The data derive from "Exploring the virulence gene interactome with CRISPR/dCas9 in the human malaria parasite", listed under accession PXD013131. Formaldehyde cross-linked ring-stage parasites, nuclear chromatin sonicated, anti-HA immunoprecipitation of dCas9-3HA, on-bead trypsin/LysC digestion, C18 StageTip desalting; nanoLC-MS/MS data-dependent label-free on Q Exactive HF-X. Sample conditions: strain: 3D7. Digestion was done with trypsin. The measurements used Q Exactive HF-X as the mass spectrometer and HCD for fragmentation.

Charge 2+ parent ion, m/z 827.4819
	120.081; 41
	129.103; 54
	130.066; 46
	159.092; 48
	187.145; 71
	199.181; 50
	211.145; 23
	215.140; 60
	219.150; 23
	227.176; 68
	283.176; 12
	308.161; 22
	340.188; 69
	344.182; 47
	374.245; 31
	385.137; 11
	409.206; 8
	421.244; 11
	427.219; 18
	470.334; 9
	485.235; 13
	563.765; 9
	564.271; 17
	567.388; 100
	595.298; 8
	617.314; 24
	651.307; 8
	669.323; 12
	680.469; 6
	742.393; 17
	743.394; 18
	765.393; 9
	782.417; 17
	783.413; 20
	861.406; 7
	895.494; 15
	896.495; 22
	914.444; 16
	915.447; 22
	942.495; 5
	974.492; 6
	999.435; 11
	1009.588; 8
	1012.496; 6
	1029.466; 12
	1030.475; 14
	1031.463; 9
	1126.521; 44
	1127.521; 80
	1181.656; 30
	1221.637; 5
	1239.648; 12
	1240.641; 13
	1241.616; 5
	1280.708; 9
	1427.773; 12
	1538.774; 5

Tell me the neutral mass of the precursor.
With 1.00728 as the proton mass, (m/z − 1.00728) × 2 = 1652.949 Da.

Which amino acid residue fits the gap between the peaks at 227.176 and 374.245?
Gap 147.069: phenylalanine (F), residue mass 147.068.

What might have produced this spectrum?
{"IIFVGDSNQLPPIIK": 0.99}

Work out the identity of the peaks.
470.334: y4, 567.388: y5, 680.469: y6, 1009.588: y9, 1181.656: y11, 1280.708: y12, 1427.773: y13, 227.176: b2, 374.245: b3, 974.492: b9, 129.103: y1-H2O, 199.181: a2, 120.081: immonium F

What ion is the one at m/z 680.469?
The peak at m/z 680.469 comes from y6, that is, the last 6 residues (LPPIIK), charge 1+.

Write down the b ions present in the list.
b2, b3 and b9.

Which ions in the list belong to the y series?
y4, y5, y6, y9, y11, y12 and y13.